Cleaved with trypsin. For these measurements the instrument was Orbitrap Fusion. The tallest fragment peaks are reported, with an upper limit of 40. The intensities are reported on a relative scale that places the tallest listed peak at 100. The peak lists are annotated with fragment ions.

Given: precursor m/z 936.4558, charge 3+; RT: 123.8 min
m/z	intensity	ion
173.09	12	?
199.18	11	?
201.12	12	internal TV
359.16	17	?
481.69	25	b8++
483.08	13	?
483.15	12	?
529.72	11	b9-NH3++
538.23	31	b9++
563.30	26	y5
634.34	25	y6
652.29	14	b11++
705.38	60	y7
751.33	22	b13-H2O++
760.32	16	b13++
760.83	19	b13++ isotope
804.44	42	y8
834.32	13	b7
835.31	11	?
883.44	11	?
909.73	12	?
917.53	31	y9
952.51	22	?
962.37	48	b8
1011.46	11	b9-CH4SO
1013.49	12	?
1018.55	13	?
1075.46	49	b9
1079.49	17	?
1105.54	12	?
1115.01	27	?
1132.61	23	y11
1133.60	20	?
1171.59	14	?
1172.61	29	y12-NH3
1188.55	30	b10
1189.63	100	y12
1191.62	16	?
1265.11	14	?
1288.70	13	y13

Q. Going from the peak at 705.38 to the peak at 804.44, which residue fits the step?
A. The interval measures 99.06 and matches valine (V), residue mass 99.07.

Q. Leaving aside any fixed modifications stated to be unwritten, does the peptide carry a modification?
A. Yes, record oxidation on M5.

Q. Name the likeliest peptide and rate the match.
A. SNNHM[Oxidation]YAQIIDDTVGNTLVAASTVEK (firm, 99%)

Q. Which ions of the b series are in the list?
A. b7, b8, b9, b10, b11 and b13.

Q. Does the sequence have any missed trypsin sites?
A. No site was missed.

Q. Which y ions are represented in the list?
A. y5, y6, y7, y8, y9, y11, y12 and y13.